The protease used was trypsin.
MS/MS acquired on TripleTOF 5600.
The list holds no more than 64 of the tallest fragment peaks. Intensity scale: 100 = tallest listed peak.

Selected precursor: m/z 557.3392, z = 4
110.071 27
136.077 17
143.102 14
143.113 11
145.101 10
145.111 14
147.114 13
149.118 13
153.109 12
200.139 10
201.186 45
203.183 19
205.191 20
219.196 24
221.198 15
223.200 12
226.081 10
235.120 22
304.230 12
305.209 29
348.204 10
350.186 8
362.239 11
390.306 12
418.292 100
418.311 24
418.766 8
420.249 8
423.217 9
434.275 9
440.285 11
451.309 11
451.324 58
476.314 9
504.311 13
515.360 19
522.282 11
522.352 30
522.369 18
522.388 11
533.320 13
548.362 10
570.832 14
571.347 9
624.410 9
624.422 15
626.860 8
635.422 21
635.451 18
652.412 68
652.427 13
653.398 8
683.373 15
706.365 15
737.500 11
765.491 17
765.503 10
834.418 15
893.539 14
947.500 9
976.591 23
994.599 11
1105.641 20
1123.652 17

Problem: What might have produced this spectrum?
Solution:
- (+304.21)-LPHLAGTEQNLLLAK(+304.21) (0.99)

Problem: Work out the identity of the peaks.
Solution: immonium H = 110.071, int PH = 235.120, int PHL = 348.204, a1 = 390.306, b1 = 418.292, b5^2 = 418.766, y1 = 451.324, y2 = 522.352, y13^3 = 571.347, a3 = 624.410, y3 = 635.451, b3 = 652.412, b10^2 = 683.373, a4 = 737.500, b4 = 765.491, b6 = 893.539, b7-H2O = 976.591, b7 = 994.599, b8-H2O = 1105.641, b8 = 1123.652

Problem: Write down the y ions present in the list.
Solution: y1, y2, y3 and y13.

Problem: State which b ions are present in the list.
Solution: b1, b3, b4, b5, b6, b7, b8 and b10.